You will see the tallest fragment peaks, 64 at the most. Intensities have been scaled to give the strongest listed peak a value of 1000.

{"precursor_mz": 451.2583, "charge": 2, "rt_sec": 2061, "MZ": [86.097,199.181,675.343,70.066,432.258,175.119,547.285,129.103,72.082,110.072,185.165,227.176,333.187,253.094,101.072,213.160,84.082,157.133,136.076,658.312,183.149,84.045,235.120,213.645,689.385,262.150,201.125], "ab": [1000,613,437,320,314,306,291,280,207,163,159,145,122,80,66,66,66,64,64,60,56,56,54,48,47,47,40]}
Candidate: LLQDVASR (0.99)
Mods: none; Theoretical neutral mass: 900.5029 Da; Precursor mass error: -0.9 ppm; Intensity explained: 71%; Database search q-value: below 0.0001; Precursor neutral mass: 900.502 Da; Residues the ladder does not order: none
Fragment ions: 72.082: immonium V, 84.045: immonium Q-NH3, 86.097: immonium L/I, 101.072: immonium Q, 175.119: y_1, 199.181: a_2, 227.176: b_2, 262.150: y_2, 333.187: y_3, 432.258: y_4, 547.285: y_5, 658.312: y_6-NH3, 675.343: y_6

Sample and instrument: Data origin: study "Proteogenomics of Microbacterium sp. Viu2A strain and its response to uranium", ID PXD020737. Source organism: Microbacterium sp. Conditions of this sample: strain: Viu2A. Proteins were proteolysed with trypsin. What were the spectra measured on? Q Exactive HF.